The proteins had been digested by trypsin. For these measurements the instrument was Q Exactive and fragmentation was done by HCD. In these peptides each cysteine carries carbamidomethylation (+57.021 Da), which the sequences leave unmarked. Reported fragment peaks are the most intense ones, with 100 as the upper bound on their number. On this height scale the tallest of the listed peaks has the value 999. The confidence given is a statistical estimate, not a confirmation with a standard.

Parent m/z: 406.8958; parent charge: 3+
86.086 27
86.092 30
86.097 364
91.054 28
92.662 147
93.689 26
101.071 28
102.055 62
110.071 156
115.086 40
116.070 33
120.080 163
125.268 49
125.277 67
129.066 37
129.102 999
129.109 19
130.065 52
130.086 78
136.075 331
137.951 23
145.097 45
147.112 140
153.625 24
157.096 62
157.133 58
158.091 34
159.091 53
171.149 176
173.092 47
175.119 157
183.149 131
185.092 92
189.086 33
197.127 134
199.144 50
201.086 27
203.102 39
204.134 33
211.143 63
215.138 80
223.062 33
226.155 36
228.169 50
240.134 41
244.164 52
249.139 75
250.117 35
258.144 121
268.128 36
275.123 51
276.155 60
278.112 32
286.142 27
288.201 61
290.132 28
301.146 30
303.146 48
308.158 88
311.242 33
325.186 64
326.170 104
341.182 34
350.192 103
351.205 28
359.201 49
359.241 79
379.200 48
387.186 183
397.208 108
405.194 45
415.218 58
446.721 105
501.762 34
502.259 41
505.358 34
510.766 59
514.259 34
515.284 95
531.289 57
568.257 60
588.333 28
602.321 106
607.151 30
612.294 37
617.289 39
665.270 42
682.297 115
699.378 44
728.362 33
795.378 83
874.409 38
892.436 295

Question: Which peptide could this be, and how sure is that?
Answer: VVKPLNYEEK
Match confidence: 0.99
Not ruled out: none in contention

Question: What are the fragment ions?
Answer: imm(L/I) at 86.097 | imm(E) at 102.055 | y_1-H2O at 129.102 | y_2-NH3++ at 130.065 | y_1-NH3 at 130.086 | imm(Y) at 136.075 | y_1 at 147.112 | a_2 at 171.149 | b_2 at 199.144 | y_3++ at 203.102 | b_4-NH3++ at 204.134 | y_2-H2O at 258.144 | y_2 at 276.155 | internal-PLN at 325.186 | y_3-H2O at 387.186 | y_3 at 405.194 | y_7++ at 446.721 | y_8-H2O++ at 501.762 | y_8-NH3++ at 502.259 | y_8++ at 510.766 | y_4 at 568.257 | internal-PLNYE at 617.289 | y_5-NH3 at 665.270 | y_5 at 682.297 | y_6 at 795.378 | y_7-H2O at 874.409 | y_7 at 892.436

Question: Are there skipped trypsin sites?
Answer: No missed cleavages.

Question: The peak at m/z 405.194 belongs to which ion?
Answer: That peak, m/z 405.194, is y_3: the last 3 residues (EEK), charge 1+.